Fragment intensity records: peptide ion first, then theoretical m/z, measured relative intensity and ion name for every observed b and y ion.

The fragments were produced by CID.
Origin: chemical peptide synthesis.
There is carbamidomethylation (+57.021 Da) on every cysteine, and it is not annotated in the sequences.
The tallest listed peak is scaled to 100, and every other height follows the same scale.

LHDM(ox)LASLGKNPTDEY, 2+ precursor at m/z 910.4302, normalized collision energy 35
311.124; 1 [y2]
366.177; 5 [b3]
426.151; 1 [y3]
449.229; 1 [b8++]
462.209; 1 [y8++]
477.739; 1 [b9++]
513.213; 4 [b4]
518.751; 1 [y9++]
527.198; 1 [y4]
562.267; 4 [y10++]
624.251; 60 [y5]
626.297; 13 [b5]
654.328; 1 [y12++]
697.334; 37 [b6]
738.294; 25 [y6]
755.372; 98 [b14++]
784.366; 15 [b7]
785.359; 7 [y14++]
819.893; 100 [b15++]
853.888; 7 [y15++]
866.389; 13 [y7]
897.450; 19 [b8]
923.411; 37 [y8]
954.471; 15 [b9]
1036.495; 15 [y9]
1082.566; 28 [b10]
1123.527; 28 [y10]
1194.564; 16 [y11]
1196.609; 34 [b11]
1293.662; 5 [b12]
1307.648; 5 [y12]
1394.710; 3 [b13]
1454.683; 6 [y13]
1509.737; 4 [b14]
1569.710; 14 [y14]

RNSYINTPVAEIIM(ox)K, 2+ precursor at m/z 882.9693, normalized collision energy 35
271.151; 1 [b2]
294.148; 19 [y2]
358.183; 2 [b3]
407.232; 21 [y3]
410.236; 1 [y7++]
425.214; 2 [b7++]
473.741; 1 [b8++]
520.316; 24 [y4]
521.247; 12 [b4]
523.275; 3 [b9++]
558.793; 10 [b10++]
566.308; 3 [y10++]
622.850; 1 [y11++]
623.315; 49 [b11++]
634.331; 21 [b5]
649.359; 9 [y5]
679.857; 16 [b12++]
704.381; 5 [y12++]
720.396; 23 [y6]
736.399; 14 [b13++]
748.374; 20 [b6]
809.917; 9 [b14++]
819.464; 54 [y7]
849.421; 75 [b7]
916.517; 37 [y8]
946.474; 17 [b8]
1017.565; 37 [y9]
1045.542; 35 [b9]
1116.580; 35 [b10]
1131.608; 19 [y10]
1244.692; 7 [y11]
1245.622; 100 [b11]
1358.706; 71 [b12]
1407.755; 2 [y12]
1471.790; 87 [b13]
1494.787; 3 [y13]
1608.830; 2 [y14]
1618.826; 12 [b14]

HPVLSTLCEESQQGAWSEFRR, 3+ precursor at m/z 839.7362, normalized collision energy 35
235.119; 1 [b2]
267.655; 1 [b5++]
304.169; 1 [y4++]
318.179; 1 [b6++]
334.187; 1 [b3]
347.685; 1 [y5++]
374.721; 1 [b7++]
440.725; 3 [y6++]
447.271; 1 [b4]
476.243; 1 [y7++]
478.288; 3 [y3]
504.754; 1 [y8++]
519.258; 5 [b9++]
534.303; 2 [b5]
607.331; 4 [y4]
627.295; 2 [b11++]
632.813; 3 [y10++]
635.351; 3 [b6]
676.329; 17 [y11++]
691.324; 4 [b12++]
694.363; 3 [y5]
740.850; 12 [y12++]
748.435; 4 [b7]
755.354; 2 [b13++]
805.371; 7 [y13++]
819.383; 14 [b15++]
880.442; 3 [y6]
885.387; 9 [y14++]
908.466; 2 [b8]
912.423; 2 [b16++]
941.929; 6 [y15++]
951.480; 3 [y7]
955.939; 3 [b17++]
992.453; 9 [y16++]
1008.501; 2 [y8]
1020.460; 4 [b18++]
1035.969; 30 [y17++]
1037.508; 4 [b9]
1092.511; 100 [y18++]
1093.994; 11 [b19++]
1142.045; 58 [y19++]
1166.551; 2 [b10]
1172.045; 5 [b20++]
1190.571; 43 [y20++]
1253.583; 1 [b11]
1264.618; 3 [y10]
1351.650; 1 [y11]
1381.642; 1 [b12]
1480.693; 1 [y12]
1566.722; 1 [b14]

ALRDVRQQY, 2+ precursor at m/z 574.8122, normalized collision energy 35
182.081; 4 [y1]
185.128; 2 [b2]
310.140; 3 [y2]
341.230; 9 [b3]
356.217; 11 [b6++]
420.246; 24 [b7++]
438.198; 1 [y3]
456.257; 100 [b4]
482.752; 11 [y7++]
484.275; 35 [b8++]
539.294; 4 [y8++]
555.325; 8 [b5]
594.299; 7 [y4]
693.368; 85 [y5]
711.426; 8 [b6]
808.395; 17 [y6]
839.485; 2 [b7]
964.496; 1 [y7]
967.543; 1 [b8]

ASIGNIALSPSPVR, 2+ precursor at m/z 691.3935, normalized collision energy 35
272.160; 22 [b3]
274.187; 1 [y2]
329.182; 2 [b4]
371.240; 6 [y3]
443.225; 4 [b5]
458.272; 4 [y4]
470.285; 8 [y9++]
527.306; 2 [y10++]
555.325; 73 [y5]
556.309; 29 [b6]
612.359; 15 [y12++]
627.346; 10 [b7]
642.357; 100 [y6]
655.875; 4 [y13++]
740.430; 23 [b8]
755.441; 42 [y7]
826.478; 90 [y8]
827.462; 46 [b9]
924.515; 3 [b10]
939.562; 14 [y9]
1011.547; 4 [b11]
1053.605; 6 [y10]
1110.627; 13 [y11]
1207.668; 5 [b13]
1223.711; 2 [y12]

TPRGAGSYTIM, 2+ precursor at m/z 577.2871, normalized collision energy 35
199.108; 1 [b2]
242.137; 1 [b5++]
263.142; 15 [y2]
314.164; 1 [b7++]
355.209; 3 [b3]
364.190; 3 [y3]
395.696; 3 [b8++]
412.230; 3 [b4]
446.220; 44 [b9++]
478.237; 1 [y9++]
483.267; 4 [b5]
502.762; 100 [b10++]
527.253; 5 [y4]
540.289; 3 [b6]
614.285; 1 [y5]
627.321; 6 [b7]
671.307; 1 [y6]
742.344; 1 [y7]
790.384; 20 [b8]
799.365; 2 [y8]
891.432; 59 [b9]
955.467; 1 [y9]
1004.516; 23 [b10]
1052.519; 1 [y10]

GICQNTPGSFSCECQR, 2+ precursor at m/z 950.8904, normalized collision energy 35
303.178; 1 [y2]
331.143; 1 [b3]
459.202; 1 [b4]
463.208; 4 [y3]
537.211; 1 [y8++]
573.245; 3 [b5]
592.251; 4 [y4]
614.248; 2 [y10++]
664.772; 1 [y11++]
674.293; 16 [b6]
721.793; 1 [y12++]
752.281; 8 [y5]
771.345; 1 [b7]
785.822; 3 [y13++]
828.367; 1 [b8]
839.313; 24 [y6]
865.838; 24 [y14++]
915.399; 5 [b9]
922.380; 1 [y15++]
986.382; 10 [y7]
1062.467; 6 [b10]
1073.414; 6 [y8]
1130.435; 5 [y9]
1149.499; 2 [b11]
1227.488; 100 [y10]
1309.530; 1 [b12]
1328.536; 13 [y11]
1438.573; 2 [b13]
1442.579; 6 [y12]
1570.637; 2 [y13]
1598.603; 1 [b14]
1726.662; 2 [b15]
1730.668; 1 [y14]

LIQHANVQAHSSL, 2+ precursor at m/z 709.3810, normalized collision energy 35
219.134; 1 [y2]
227.175; 4 [b2]
306.166; 1 [y3]
339.190; 1 [b6++]
355.234; 10 [b3]
371.198; 1 [y7++]
428.220; 1 [y8++]
443.225; 22 [y4]
488.272; 12 [b9++]
492.293; 12 [b4]
514.262; 20 [y5]
532.268; 16 [y10++]
556.802; 65 [b10++]
563.330; 23 [b5]
596.297; 26 [y11++]
600.318; 100 [b11++]
642.321; 23 [y6]
643.834; 39 [b12++]
652.839; 23 [y12++]
677.373; 27 [b6]
741.389; 10 [y7]
776.441; 32 [b7]
855.432; 30 [y8]
904.500; 31 [b8]
926.469; 39 [y9]
975.537; 51 [b9]
1063.528; 47 [y10]
1112.596; 7 [b10]
1191.587; 6 [y11]
1199.628; 2 [b11]
1286.660; 1 [b12]

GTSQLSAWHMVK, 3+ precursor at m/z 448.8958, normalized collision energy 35
147.113; 1 [y1]
159.076; 5 [b2]
189.114; 1 [y3++]
246.108; 1 [b3]
246.181; 1 [y2]
257.644; 2 [y4++]
350.684; 4 [y5++]
374.167; 1 [b4]
377.222; 2 [y3]
386.202; 6 [y6++]
429.718; 10 [y7++]
486.260; 13 [y8++]
487.251; 3 [b5]
514.281; 2 [y4]
550.253; 9 [b10++]
550.289; 9 [y9++]
574.283; 2 [b6]
593.805; 100 [y10++]
599.787; 1 [b11++]
644.329; 1 [y11++]
645.320; 1 [b7]
700.360; 2 [y5]
771.397; 1 [y6]
831.400; 1 [b8]
858.429; 1 [y7]
968.458; 1 [b9]
971.513; 1 [y8]

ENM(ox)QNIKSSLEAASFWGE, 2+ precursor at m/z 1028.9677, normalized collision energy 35
391.128; 48 [b3]
391.161; 48 [y3]
519.187; 2 [b4]
538.230; 22 [y4]
581.282; 2 [b10++]
625.262; 44 [y5]
633.230; 7 [b5]
656.314; 2 [y12++]
681.322; 4 [b12++]
696.299; 30 [y6]
746.314; 30 [b6]
760.357; 5 [b14++]
767.336; 39 [y7]
833.891; 19 [b15++]
833.907; 19 [y15++]
874.409; 15 [b7]
896.378; 38 [y8]
907.425; 10 [y16++]
926.930; 87 [b16++]
955.441; 47 [b17++]
961.441; 15 [b8]
964.446; 19 [y17++]
1009.463; 12 [y9]
1048.473; 8 [b9]
1096.495; 6 [y10]
1161.557; 31 [b10]
1183.527; 19 [y11]
1290.599; 45 [b11]
1311.622; 56 [y12]
1361.637; 52 [b12]
1424.706; 12 [y13]
1432.674; 100 [b13]
1519.706; 38 [b14]
1538.749; 9 [y14]
1666.774; 41 [b15]
1666.807; 41 [y15]
1813.843; 1 [y16]

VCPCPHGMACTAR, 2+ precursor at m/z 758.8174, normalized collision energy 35
246.156; 1 [y2]
260.106; 3 [b2]
347.204; 1 [y3]
355.160; 1 [y6++]
357.159; 1 [b3]
376.154; 1 [b6++]
452.200; 1 [y8++]
470.185; 1 [b8++]
500.726; 5 [y9++]
505.704; 1 [b9++]
507.234; 2 [y4]
517.190; 3 [b4]
578.271; 2 [y5]
580.742; 1 [y10++]
614.242; 1 [b5]
629.268; 100 [y11++]
636.243; 1 [b11++]
671.762; 1 [b12++]
709.283; 11 [y12++]
709.312; 11 [y6]
751.301; 2 [b6]
766.333; 6 [y7]
808.323; 1 [b7]
903.392; 2 [y8]
939.363; 2 [b8]
1000.445; 32 [y9]
1010.401; 1 [b9]
1160.476; 1 [y10]
1170.431; 1 [b10]
1257.529; 21 [y11]
1271.479; 1 [b11]
1342.516; 1 [b12]
1417.559; 1 [y12]